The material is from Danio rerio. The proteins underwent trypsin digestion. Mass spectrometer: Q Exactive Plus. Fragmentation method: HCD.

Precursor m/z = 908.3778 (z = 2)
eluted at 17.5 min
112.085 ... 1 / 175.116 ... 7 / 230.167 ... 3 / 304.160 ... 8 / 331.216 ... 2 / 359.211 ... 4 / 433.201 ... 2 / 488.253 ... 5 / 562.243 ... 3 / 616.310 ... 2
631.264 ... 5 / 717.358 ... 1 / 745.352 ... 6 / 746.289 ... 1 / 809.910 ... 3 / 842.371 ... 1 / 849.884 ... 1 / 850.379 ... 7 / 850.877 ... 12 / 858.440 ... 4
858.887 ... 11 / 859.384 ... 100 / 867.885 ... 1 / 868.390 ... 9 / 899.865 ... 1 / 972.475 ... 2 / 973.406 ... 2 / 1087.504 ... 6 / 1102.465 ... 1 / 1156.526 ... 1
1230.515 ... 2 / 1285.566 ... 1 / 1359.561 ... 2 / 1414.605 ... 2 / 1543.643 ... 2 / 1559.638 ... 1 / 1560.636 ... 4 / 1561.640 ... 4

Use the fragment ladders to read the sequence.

Converting the precursor at m/z 908.3778 (2+) to neutral mass gives 1814.741 Da.

y-ion ladder, read starting at the C-terminus, from H2O plus a proton (19.018):
y1 175.116: +156.098 = R
y2 304.160: +129.044 = E
y3 433.201: +129.041 = E
y4 562.243: +129.042 = E
MH+ exceeds the last y ion by 1253.51, corresponding to a gap, left open

Here is the b series, read from the N-terminus and starting from a proton (1.007):
b1 359.211: +358.204 = E with the terminal +229.16
b2 488.253: +129.042 = E
b3 616.310: +128.057 = Q
b4 745.352: +129.042 = E
b5 858.440: +113.088 = L/I
b6 972.475: +114.035 = N
b7 1087.504: +115.029 = D

Across the two ladders, b 1087.504 to the complement of y 562.243: 167.01 = S(+79.97)

Record: peptide (tmt)-EEQEINDS(ph)EEER, matched; mass 1814.741 Da, calculated. The mass differences alone cannot distinguish L from I.

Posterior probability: 99%
Assigned peaks:
112.09	R-NH3 immonium
175.12	y1
230.17	intact tag
304.16	y2
331.22	a1
359.21	b1
433.20	y3
488.25	b2
562.24	y4
616.31	b3
631.26	y5-H3PO4
717.36	a4
745.35	b4
746.29	y6-H3PO4
858.44	b5
859.38	precursor-H3PO4++
899.87	precursor-NH3++
972.48	b6
1087.50	b7
1102.47	y9-H3PO4
1156.53	b8-H3PO4
1230.52	y10-H3PO4
1285.57	b9-H3PO4
1359.56	y11-H3PO4
1414.61	b10-H3PO4
1543.64	b11-H3PO4